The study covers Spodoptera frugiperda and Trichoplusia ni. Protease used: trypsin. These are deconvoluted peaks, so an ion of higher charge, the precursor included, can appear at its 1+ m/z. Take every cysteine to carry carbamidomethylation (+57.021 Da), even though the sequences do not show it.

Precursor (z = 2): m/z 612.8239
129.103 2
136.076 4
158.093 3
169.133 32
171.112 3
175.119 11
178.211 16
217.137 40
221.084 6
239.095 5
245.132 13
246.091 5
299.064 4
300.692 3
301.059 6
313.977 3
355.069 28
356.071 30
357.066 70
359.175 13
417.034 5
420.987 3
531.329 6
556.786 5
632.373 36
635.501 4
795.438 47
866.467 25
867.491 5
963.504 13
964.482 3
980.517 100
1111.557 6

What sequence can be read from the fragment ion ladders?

With m/z 612.8239 and charge 2+, the precursor has a neutral mass of 1223.633 Da.

With water plus a proton (19.018) as the starting point, the y ladder from the C-terminus reads:
y1 175.119: +156.101 = R
y? 531.329: +356.210 = unidentified residues
y? 632.373: +101.044 = T
y? 795.438: +163.065 = Y
y? 866.467: +71.029 = A
y? 980.517: +114.050 = N
y? 1111.557: +131.040 = M
The last y ion falls 113.08 short of MH+, which corresponds to L/I

b series, N-terminal residue first, counted from a proton (1.007):
b2 245.132: +244.125 = a gap, perhaps F + P, or L/I + M
b3 359.175: +114.043 = N

From these steps alone: LMNAYT[gap 356.210]R. Each L may be isoleucine.

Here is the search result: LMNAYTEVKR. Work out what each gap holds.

356.210: EVK, 356.206 by calculation
Its calculated mass is 1223.633 Da, and the precursor gives 1223.633.

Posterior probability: 99%
Interpreted peaks: y1 = 175.119; y4 = 531.329; y5 = 632.373; y6 = 795.438; y7 = 866.467; y8 = 980.517; y9 = 1111.557; b2 = 245.132; b3 = 359.175; y1-NH3 = 158.093; a2 = 217.137; internal-MN = 246.091; immonium Y = 136.076